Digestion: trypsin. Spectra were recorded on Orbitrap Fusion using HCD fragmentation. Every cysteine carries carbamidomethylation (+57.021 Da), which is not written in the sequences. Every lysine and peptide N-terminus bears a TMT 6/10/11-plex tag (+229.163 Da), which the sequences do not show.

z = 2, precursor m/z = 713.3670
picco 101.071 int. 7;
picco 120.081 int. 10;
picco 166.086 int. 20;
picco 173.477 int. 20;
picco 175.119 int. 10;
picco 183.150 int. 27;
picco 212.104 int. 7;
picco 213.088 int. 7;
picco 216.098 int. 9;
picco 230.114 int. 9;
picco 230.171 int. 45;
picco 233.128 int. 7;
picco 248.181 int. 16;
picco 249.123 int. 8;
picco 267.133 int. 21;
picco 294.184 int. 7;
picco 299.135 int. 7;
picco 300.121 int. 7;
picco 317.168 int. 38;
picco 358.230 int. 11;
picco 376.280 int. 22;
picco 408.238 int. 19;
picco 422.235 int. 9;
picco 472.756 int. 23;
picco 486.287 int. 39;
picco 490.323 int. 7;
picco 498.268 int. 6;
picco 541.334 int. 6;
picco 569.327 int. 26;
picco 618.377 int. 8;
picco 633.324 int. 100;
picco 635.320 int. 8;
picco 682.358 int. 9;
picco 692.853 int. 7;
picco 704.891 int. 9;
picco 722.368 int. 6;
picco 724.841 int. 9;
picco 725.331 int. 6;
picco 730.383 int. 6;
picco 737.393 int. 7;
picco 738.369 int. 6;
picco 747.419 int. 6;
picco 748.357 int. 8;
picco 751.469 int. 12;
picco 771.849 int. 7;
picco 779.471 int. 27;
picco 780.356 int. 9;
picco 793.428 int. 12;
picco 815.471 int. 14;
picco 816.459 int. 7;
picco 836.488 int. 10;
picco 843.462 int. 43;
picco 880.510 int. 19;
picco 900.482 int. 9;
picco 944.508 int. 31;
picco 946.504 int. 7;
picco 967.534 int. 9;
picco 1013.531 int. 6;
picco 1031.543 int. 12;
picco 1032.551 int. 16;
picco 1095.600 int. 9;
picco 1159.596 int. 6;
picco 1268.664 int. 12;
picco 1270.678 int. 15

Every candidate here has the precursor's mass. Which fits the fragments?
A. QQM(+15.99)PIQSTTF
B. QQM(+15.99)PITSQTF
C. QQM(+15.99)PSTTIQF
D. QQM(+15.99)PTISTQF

Option B: QQM(+15.99)PITSQTF. How many b and y ions does each candidate match? 8 for A, 10 for B, 5 for C and 7 for D.

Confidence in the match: very high
Peak annotations:
- b3, 633.324
- whole tag, 230.171
- b5, 843.462
- b2, 486.287
- b6, 944.508
- b3-CH4SO, 569.327
- y2, 267.133
- y1, 166.086
- b6-CH4SO, 880.510
- b7 isotope, 1032.551
- a5, 815.471
- b7, 1031.543
- b1, 358.230
- immonium F, 120.081
- b8-CH4SO, 1095.600
- y2-H2O, 249.123
- immonium Q, 101.071
- b4, 730.383
- b7-H2O, 1013.531
- b8, 1159.596